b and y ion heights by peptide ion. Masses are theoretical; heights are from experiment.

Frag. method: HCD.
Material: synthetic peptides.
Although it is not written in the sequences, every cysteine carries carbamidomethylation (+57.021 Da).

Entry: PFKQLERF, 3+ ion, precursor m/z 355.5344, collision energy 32
166.0863 33 y1
187.1153 3 b3++
226.1186 2 y3++
245.1284 22 b2
322.1874 31 y2
373.2234 4 b3
410.7374 20 y6++
451.2299 53 y3
484.2716 9 y7++
501.2820 5 b4
564.3140 60 y4
692.3726 100 y5
820.4676 12 y6

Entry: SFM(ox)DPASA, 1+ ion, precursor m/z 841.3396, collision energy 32
235.1077 16 b2
345.1768 100 y4
382.1431 18 b3
460.2038 17 y5
497.1701 41 b4
665.2599 18 b6
752.2920 17 b7

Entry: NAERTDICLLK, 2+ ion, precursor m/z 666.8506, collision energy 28
147.1128 85 y1
186.0873 9 b2
260.1969 66 y2
315.1299 2 b3
344.1565 2 b6++
373.2809 20 y3
400.6985 5 b7++
471.2310 5 b4
480.7138 59 b8++
509.7893 19 y8++
533.3116 19 y4
537.2559 30 b9++
574.3106 4 y9++
593.7979 4 b10++
609.8292 5 y10++
646.3956 51 y5
687.3057 75 b6
761.4226 3 y6
800.3897 39 b7
862.4703 6 y7
960.4203 71 b8
1018.5714 3 y8
1073.5044 100 b9
1147.6140 2 y9
1186.5885 78 b10

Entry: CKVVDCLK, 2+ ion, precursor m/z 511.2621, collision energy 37
147.1128 29 y1
260.1969 20 y2
289.1329 39 b2
301.6520 2 b5++
381.6673 1 b6++
388.2013 40 b3
420.2275 52 y3
431.2468 10 y7++
487.2697 8 b4
535.2545 47 y4
602.2966 12 b5
634.3229 76 y5
733.3913 100 y6
762.3273 7 b6
861.4863 8 y7
875.4114 2 b7

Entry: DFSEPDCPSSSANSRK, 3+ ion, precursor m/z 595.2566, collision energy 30
147.1128 6 y1
263.1026 17 b2
350.1347 6 b3
467.2411 6 y9++
479.1772 1 b4
504.2889 2 y4
547.2564 22 y10++
575.3260 3 y5
604.7698 5 y11++
653.2962 100 y12++
662.3580 4 y6
717.8175 6 y13++
749.3900 3 y7
761.3336 27 y14++
836.4221 3 y8
933.4749 16 y9
1093.5055 3 y10
1208.5325 1 y11

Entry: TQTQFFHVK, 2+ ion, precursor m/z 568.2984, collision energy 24
147.1128 12 y1
230.1135 54 b2
246.1812 6 y2
331.1612 6 b3
383.2401 7 y3
453.7452 5 y7++
459.2198 2 b4
517.7745 5 y8++
530.3085 8 y4
677.3770 14 y5
805.4355 19 y6
890.4155 5 b7
906.4832 100 y7
989.4839 9 b8

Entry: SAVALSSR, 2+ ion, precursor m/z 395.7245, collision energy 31
159.0764 29 b2
175.1190 9 y1
258.1448 14 b3
329.1819 3 b4
349.1830 20 y3
462.2671 48 y4
533.3042 100 y5
632.3726 40 y6
703.4097 2 y7

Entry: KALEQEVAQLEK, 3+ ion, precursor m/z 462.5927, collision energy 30
147.1128 14 y1
200.1394 4 b2
276.1554 13 y2
285.6659 3 b5++
294.6712 3 y5++
313.2234 15 b3
344.2054 1 y6++
350.1872 4 b6++
389.2395 26 y3
517.2980 16 y4
570.3246 21 b5
588.3351 100 y5
687.4036 37 y6
699.3672 55 b6
798.4356 11 b7
816.4462 11 y7
869.4727 1 b8

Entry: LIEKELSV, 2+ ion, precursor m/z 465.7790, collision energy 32
118.0863 29 y1
205.1183 39 y2
227.1754 33 b2
318.2024 3 y3
356.2180 6 b3
363.7234 1 b6++
409.2369 5 y7++
447.2449 5 y4
484.3130 5 b4
575.3399 24 y5
613.3555 30 b5
704.3825 100 y6
726.4396 12 b6
813.4716 11 b7
817.4666 25 y7

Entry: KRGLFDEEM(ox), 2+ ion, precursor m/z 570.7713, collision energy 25
166.0532 95 y1
285.2033 7 b2
295.0958 20 y2
359.2057 10 b6++
423.7271 8 b7++
424.1384 14 y3
455.3089 10 b4
488.2484 74 b8++
539.1653 8 y4
602.3773 22 b5
686.2338 5 y5
717.4042 77 b6
846.4468 57 b7
856.3393 5 y7
975.4894 100 b8
1012.4404 7 y8

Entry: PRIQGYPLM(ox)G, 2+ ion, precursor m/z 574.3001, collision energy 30
223.0747 75 y2
254.1611 5 b2
336.1588 5 y3
367.2452 2 b3
406.7243 50 b7++
433.2115 52 y4
463.2664 16 b8++
495.3038 12 b4
536.7841 11 b9++
552.3253 8 b5
596.2748 2 y5
715.3886 100 b6
812.4413 2 b7
925.5254 64 b8

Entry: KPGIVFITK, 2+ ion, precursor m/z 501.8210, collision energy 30
147.1128 23 y1
226.1550 15 b2
248.1605 33 y2
361.2445 6 y3
437.7735 62 y8++
495.3289 6 b5
508.3130 12 y4
607.3813 11 y5
642.3973 15 b6
720.4655 3 y6
755.4814 25 b7
777.4869 35 y7
856.5291 18 b8
874.5397 100 y8

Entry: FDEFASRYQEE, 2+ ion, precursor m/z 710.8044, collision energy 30
148.0604 15 y1
263.1026 92 b2
277.1030 7 y2
392.1452 66 b3
405.1616 3 y3
539.2136 10 b4
568.2249 3 y4
637.2778 4 b10++
724.3260 14 y5
811.3581 67 y6
853.3839 18 b7
882.3952 100 y7
1016.4472 12 b8
1029.4636 59 y8
1144.5059 27 b9
1158.5062 32 y9
1273.5331 30 y10

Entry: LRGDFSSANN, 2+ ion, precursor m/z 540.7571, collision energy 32
133.0608 84 y1
247.1037 41 y2
270.1924 5 b2
318.1408 6 y3
442.2408 42 b4
589.3093 35 b5
676.3413 48 b6
763.3734 87 b7
834.4105 100 b8
948.4534 85 b9